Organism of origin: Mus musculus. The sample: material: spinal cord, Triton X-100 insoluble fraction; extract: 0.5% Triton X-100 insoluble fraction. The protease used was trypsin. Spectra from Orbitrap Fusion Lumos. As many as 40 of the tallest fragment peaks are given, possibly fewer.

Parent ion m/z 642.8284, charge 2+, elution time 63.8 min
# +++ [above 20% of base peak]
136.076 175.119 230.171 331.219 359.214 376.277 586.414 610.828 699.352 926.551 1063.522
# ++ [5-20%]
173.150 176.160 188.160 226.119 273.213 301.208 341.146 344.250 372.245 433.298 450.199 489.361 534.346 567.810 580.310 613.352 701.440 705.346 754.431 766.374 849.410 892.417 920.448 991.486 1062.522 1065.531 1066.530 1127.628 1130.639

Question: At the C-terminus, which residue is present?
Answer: The residue is arginine (R).

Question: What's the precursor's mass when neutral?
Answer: 1283.642 Da, calculated as (m/z − 1.00728) × 2.

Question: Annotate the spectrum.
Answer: 175.119 [y1], 580.310 [y4], 766.374 [y6], 301.208 [b1], 372.245 [b2], 705.346 [b5], 450.199 [y3-NH3], 849.410 [y7-CH4SO], 920.448 [y8-CH4SO], 754.431 [b6-CH4SO], 273.213 [a1], 344.250 [a2], 610.828 [prec-CH4SO^2+], 136.076 [imm(Y)], 230.171 [whole tag]

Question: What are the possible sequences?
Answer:
1. [TMT6plex]-AAM[Oxidation]GELYER: near certain
Probably co-isolated: [TMT6plex]-EPQDPLK[TMT6plex], charge 2, m/z 642.88; its peaks: 376.277 [y1], 489.361 [y2], 586.414 [y3], 699.352 [b4], 701.440 [y4], 926.551 [y6]